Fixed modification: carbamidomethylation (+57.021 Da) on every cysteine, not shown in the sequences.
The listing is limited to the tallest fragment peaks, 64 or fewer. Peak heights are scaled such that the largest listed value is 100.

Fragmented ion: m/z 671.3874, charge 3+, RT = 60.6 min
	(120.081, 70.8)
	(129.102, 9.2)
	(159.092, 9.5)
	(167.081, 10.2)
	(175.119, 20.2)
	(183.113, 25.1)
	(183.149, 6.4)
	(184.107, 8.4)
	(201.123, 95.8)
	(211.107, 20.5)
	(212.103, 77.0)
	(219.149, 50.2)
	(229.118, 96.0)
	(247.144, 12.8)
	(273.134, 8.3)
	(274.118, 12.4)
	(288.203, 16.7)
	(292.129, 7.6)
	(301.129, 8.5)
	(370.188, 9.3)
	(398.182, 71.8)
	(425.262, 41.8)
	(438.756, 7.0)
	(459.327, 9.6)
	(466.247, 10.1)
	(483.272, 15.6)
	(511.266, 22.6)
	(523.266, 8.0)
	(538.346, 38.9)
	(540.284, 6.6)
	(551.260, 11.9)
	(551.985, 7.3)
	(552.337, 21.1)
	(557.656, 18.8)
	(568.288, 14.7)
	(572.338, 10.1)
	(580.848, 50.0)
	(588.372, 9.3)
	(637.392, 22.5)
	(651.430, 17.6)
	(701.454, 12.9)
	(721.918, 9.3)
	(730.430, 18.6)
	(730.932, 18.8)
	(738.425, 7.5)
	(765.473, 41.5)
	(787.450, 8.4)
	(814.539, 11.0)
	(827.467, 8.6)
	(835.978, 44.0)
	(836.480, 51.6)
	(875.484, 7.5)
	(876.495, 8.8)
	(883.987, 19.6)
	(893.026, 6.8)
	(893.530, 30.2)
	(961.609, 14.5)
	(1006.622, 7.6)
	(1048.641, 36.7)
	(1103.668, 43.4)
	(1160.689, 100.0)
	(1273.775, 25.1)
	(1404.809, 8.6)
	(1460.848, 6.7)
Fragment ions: y1 175.12; y2 288.20; y3 425.26; y4 538.35; y5 651.43; y6 765.47; y7 893.53; y8 1006.62; y9 1103.67; y9^2 552.34; y10 1160.69; y10^2 580.85; y11 1273.78; y11^2 637.39; y12^2 730.43; y13^2 787.45; y14^2 835.98; y14^3 557.66; b2 229.12; y7-NH3^2 438.76; y10-NH3^2 572.34; y12-NH3^2 721.92; y14-NH3^2 827.47; b2-H2O 211.11; a2 201.12; internal-PN-CO 184.11; internal-PN 212.10; internal-NW-CO 273.13; internal-NW 301.13; internal-PNW 398.18; internal-IPNW 511.27; internal-PNWLG 568.29; immonium W 159.09; y12^2 isotope 730.93; y14^2 isotope 836.48
Peptide: EVIPNWLGPLQNLLHIR
Conf.: very high, 99%
Modifications: none; Precursor mass error: +1.8 ppm; Protein: Glycosylated lysosomal membrane protein (GLMP, Q8WWB7); Protein positions: 44-60; Species: Homo sapiens; Order not fixed by the main ion series: E1-V2

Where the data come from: Sample species: Homo sapiens. Peptides were fragmented with HCD.